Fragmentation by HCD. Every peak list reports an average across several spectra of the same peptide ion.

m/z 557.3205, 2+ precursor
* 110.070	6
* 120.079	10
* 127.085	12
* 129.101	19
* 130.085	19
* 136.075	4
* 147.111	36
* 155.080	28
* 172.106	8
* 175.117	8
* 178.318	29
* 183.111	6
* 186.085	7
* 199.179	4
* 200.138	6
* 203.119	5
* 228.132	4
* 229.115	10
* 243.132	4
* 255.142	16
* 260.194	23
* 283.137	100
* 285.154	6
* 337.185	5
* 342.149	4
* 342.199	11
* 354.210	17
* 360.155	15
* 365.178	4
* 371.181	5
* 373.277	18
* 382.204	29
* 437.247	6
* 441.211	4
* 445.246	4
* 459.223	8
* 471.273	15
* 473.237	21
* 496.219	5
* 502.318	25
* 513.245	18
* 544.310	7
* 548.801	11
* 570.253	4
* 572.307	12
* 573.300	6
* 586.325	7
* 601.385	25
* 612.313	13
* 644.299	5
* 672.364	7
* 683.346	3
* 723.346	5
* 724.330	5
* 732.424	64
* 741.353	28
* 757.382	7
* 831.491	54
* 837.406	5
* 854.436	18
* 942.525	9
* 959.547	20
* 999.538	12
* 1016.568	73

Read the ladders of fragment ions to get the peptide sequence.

From precursor m/z 557.3205 and charge 2+, the neutral mass comes to 1112.626 Da.

Series: y; read from: C-terminus; start: water plus a proton (19.018):
y1 147.111: +128.093 = K
y2 260.194: +113.083 = L/I
y3 373.277: +113.083 = L/I
y4 502.318: +129.041 = E
y5 601.385: +99.067 = V
y6 732.424: +131.039 = M
y7 831.491: +99.067 = V
y8 959.547: +128.056 = Q
y9 1016.568: +57.021 = G
Step from the final y ion to the whole peptide (MH+): 97.07 = P

b series, read from the N-terminus, beginning at a proton (1.007):
b2 155.080: +154.073 = a gap, perhaps G + P
b3 283.137: +128.057 = Q
b4 382.204: +99.067 = V
b5 513.245: +131.041 = M
b6 612.313: +99.068 = V
b7 741.353: +129.040 = E
b8 854.436: +113.083 = L/I
What is left from the last b ion to MH+ less water: 241.19 = a gap, perhaps K + L/I

The matching peptide is PGQVMVELIK; 1112.626 Da is its calculated mass. Telling L from I takes more than these masses.

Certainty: 0.99
Assignments: 283.14 b3, 1016.57 y9, 732.42 y6, 831.49 y7, 147.11 y1, 382.20 b4, 741.35 b7, 155.08 b2, 601.39 y5, 502.32 y4, 260.19 y2, 473.24 internal MVEL, 959.55 y8, 129.10 y1-H2O, 130.09 y1-NH3, 854.44 b8, 513.25 b5, 373.28 y3, 354.21 a4, 255.14 a3, 471.27 y8-H2O++, 360.16 internal MVE, 612.31 b6, 127.09 a2, 999.54 y9-NH3, 548.80 precursor-NH3++, 342.20 internal VEL, 229.12 internal VE, 942.53 y8-NH3, 459.22 internal VMVE, 186.09 internal GQ, 200.14 internal QV-CO, 285.15 internal GQV, 724.33 b7-NH3, 496.22 b5-NH3, 837.41 b8-NH3, 723.35 b7-H2O, 243.13 internal EL, 342.15 internal MVE-H2O, 365.18 b4-NH3, 228.13 internal QV